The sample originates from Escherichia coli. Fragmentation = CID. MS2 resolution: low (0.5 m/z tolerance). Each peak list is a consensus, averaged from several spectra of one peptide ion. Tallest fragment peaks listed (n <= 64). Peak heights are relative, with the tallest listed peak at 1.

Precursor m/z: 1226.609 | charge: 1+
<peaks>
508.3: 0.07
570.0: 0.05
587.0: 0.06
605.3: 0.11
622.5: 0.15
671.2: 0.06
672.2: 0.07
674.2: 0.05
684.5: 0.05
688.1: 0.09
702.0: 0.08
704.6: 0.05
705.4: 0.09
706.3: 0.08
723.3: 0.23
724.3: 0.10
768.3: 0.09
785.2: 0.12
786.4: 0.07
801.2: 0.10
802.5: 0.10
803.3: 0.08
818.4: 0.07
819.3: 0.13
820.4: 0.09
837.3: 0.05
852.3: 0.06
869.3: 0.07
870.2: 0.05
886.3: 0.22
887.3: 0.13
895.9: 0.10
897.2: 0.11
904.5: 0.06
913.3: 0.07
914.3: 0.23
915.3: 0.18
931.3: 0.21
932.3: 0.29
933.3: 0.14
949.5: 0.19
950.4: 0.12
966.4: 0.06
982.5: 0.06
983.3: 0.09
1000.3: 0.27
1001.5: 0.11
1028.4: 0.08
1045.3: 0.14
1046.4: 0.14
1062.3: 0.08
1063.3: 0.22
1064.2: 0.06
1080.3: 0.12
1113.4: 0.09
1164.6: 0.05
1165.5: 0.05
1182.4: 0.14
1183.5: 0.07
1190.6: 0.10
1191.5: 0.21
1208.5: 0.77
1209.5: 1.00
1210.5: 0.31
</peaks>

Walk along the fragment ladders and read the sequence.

Neutral mass 1225.602 Da (precursor m/z 1226.609, 1+).

y ladder as read from the C-terminus, with water plus a proton (19.018) as the base:
y? 723.3: +704.3 = a stretch that the mass alone does not identify
y? 886.3: +163.0 = Y
y? 1000.3: +114.0 = N
y? 1113.4: +113.1 = L/I
From the final y ion to the full peptide (MH+): 113.2 = L/I

Starting from a proton (1.007), the b series reads from the N-terminus:
b? 605.3: +604.3 = a stretch that the mass alone does not identify
b? 949.5: +344.2 = a stretch that the mass alone does not identify
b? 1080.3: +130.8 = M
What remains between the final b ion and the whole peptide (MH+, less water)? 128.3 = K/Q

Across the two ladders, b 605.3 to the complement of y 723.3: 101.0 = T

Putting the steps together: LLNYT[344.2 Da]M(K/Q). This is not a full sequence. Each L may be isoleucine.

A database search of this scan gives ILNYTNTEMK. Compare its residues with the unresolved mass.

The gap of 344.2 is NTE, calculated 344.133.
Peptide mass: 1225.601 Da (calculated).

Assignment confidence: very strong, 99%
Assignments: b5 (605.3); y6 (723.3); y6 13C (724.3); b7-H2O (802.5); y7 (886.3); y7 13C (887.3); b8-H2O (931.3); b8 (949.5); b8 13C (950.4); y8 (1000.3); b9 (1080.3); y9 (1113.4); precursor-H2O (1208.5); precursor-NH3 (1209.5)